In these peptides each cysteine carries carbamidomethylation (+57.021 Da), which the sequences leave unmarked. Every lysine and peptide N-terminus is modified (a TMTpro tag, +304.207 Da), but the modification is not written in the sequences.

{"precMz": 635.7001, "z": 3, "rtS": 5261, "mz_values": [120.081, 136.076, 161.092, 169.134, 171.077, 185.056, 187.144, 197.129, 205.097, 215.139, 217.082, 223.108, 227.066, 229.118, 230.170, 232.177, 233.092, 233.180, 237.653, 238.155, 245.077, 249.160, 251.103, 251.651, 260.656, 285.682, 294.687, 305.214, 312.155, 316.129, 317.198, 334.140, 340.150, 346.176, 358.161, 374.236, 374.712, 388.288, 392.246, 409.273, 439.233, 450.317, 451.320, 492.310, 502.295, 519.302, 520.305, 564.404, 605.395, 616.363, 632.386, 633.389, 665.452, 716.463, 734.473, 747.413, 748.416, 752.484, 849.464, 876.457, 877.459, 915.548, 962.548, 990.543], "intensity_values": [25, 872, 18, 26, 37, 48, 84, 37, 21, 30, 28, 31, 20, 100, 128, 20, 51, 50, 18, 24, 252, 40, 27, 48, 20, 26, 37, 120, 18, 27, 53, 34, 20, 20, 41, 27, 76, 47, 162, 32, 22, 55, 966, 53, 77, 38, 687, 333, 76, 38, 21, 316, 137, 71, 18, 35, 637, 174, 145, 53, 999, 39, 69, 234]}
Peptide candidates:
1. SQIDELYSTIK (confidence 99%)
Monoisotopic mass: 1904.0752 Da; Mass error: +1.7 ppm; Intensity explained: 85%; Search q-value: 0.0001; Source protein: Long-chain-fatty-acid--CoA ligase 1 (Acsl1, P18163); Protein's organism: Rattus norvegicus; Precursor neutral mass: 1904.078 Da; Order taken from the database: none
Annotation: 451.320 is y1; 564.404 is y2; 665.452 is y3; 752.484 is y4; 915.548 is y5; 392.246 is b1; 520.305 is b2; 633.389 is b3; 748.416 is b4; 877.459 is b5; 990.543 is b6; 734.473 is y4-H2O; 502.295 is b2-H2O; 616.363 is b3-NH3; 492.310 is a2; 605.395 is a3; 849.464 is a5; 962.548 is a6; 187.144 is TI-CO internal; 197.129 is TI-H2O internal; 215.139 is TI internal; 217.082 is DE-CO internal; 223.108 is YS-CO internal; 227.066 is DE-H2O internal; 229.118 is ID internal; 233.092 is YS-H2O internal; 245.077 is DE internal; 251.103 is YS internal; 340.150 is IDE-H2O internal; 358.161 is IDE internal; 136.076 is Imm-Y; 305.214 is cleaved tag

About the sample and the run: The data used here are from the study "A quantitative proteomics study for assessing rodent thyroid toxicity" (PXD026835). Sample source (organism): Rattus norvegicus. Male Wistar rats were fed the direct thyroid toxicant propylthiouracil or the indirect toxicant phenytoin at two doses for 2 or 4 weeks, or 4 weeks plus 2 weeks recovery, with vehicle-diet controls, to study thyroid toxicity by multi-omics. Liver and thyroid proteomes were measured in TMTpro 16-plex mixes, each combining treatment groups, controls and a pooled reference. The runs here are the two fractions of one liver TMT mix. Sample details: strain: Wistar (RjHan:WI), male; material: liver; fraction: 2. For digestion, trypsin was used. Precursors were fragmented using HCD; instrument: Q Exactive HF.